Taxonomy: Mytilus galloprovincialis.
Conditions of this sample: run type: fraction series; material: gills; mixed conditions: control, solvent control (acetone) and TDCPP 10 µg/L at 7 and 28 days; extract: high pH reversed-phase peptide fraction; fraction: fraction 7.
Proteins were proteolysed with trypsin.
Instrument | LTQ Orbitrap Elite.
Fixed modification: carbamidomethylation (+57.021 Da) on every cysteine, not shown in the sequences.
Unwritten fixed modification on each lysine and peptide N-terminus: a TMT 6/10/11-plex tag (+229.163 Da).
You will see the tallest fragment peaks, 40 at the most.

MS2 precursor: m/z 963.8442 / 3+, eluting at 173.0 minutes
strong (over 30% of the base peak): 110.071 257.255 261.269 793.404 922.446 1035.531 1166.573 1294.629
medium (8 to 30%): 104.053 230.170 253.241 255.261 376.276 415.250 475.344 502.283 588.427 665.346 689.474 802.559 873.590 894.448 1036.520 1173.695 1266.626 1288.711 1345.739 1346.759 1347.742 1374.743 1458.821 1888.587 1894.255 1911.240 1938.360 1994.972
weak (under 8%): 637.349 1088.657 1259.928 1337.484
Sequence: GQSYQELMQHLGDGNEALTLVK (very high)
Monoisotopic mass: 2888.5108 Da; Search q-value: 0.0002; Neutral mass: 2888.511 Da; Residues the ladder does not order: G1-Q2, G12-D13, G14-E16
Marked peaks: b6 (922.446), b9 (1294.629), b7 (1035.531), b8 (1166.573), immonium H (110.071), b5 (793.404), y1 (376.276), y4 (689.474), y12 (1458.821), y11 (1345.739), y3 (588.427), tag ion (230.170), b3 (502.283), y2 (475.344), b4 (665.346), y5 (802.559), b2 (415.250), a9 (1266.626), a6 (894.448), immonium M (104.053), y6 (873.590), y9 (1173.695), a4 (637.349)